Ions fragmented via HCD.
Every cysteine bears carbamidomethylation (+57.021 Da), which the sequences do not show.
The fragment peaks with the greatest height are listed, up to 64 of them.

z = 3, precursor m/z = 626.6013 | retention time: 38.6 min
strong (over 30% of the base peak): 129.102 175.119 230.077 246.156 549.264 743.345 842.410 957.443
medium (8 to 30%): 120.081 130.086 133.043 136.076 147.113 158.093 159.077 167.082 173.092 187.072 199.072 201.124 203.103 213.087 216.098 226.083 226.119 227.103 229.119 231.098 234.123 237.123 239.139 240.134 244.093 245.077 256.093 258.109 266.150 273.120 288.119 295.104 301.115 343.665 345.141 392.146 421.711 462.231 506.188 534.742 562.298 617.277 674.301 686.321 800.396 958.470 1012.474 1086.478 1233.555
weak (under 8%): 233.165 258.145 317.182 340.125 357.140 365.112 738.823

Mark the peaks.
175.119 = y1 +R | 246.156 = y2 +A | 462.231 = y4 +TD | 549.264 = y5 +S | 686.321 = y6 +H | 343.665 = y6²⁺ | 743.345 = y7 +G | 842.410 = y8 +V | 421.711 = y8²⁺ | 957.443 = y9 +D | 1086.478 = y10 +E | 1233.555 = y11 +F | 617.277 = y11²⁺ | 674.301 = y12²⁺ +N | 738.823 = y13²⁺ +E | 230.077 = b3 +GGD | 301.115 = b4 +A | 158.093 = y1-NH3 | 534.742 = y10-H2O²⁺ | 273.120 = a4 | 159.077 = internal DA-CO | 173.092 = internal AT | 187.072 = internal DA | 203.103 = internal TE-CO | 213.087 = internal TE-H2O | 216.098 = internal EN-CO | 226.083 = internal EN-H2O | 231.098 = internal TE | 244.093 = internal EN | 245.077 = internal ED | 288.119 = internal DAT | 345.141 = internal TEN | 392.146 = internal FED | 506.188 = internal NFED | 120.081 = immonium F

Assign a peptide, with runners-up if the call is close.
GGDATENFEDVGHSTDAR 99%

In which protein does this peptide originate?
Cytochrome b5 (CYB5A, P00167), residues 56 to 73.

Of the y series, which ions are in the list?
y1, y2, y4, y5, y6, y7, y8, y9, y10, y11, y12 and y13.